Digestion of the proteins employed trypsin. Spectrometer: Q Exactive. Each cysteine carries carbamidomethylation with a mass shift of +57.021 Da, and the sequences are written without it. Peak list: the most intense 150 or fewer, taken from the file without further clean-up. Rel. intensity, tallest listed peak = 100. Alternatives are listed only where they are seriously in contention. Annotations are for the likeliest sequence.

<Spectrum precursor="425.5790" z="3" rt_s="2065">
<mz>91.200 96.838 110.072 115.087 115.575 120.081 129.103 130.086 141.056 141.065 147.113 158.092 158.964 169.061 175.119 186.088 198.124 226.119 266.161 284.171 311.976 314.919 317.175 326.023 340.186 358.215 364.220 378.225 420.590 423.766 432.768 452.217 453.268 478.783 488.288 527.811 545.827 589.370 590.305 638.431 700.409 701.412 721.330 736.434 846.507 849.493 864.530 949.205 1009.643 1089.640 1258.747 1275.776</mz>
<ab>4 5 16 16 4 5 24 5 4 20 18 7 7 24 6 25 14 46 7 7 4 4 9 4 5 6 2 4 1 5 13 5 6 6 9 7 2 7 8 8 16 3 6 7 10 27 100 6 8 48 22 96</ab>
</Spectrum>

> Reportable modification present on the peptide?
No.

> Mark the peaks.
- 147.11: y1
- 284.17: y2
- 638.43: y5
- 864.53: y7
- 432.77: y7++
- 1089.64: y9
- 186.09: b2
- 129.10: y1-H2O
- 130.09: y1-NH3
- 266.16: y2-H2O
- 198.12: y3-NH3++
- 423.77: y7-H2O++
- 488.29: y8-NH3++
- 169.06: b2-NH3
- 158.09: a2
- 226.12: internal PQ
- 340.19: internal PEL
- 452.22: internal PQPE
- 453.27: internal PELL
- 110.07: immonium H

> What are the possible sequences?
ANPQPELLKHK
Assignment confidence: 0.99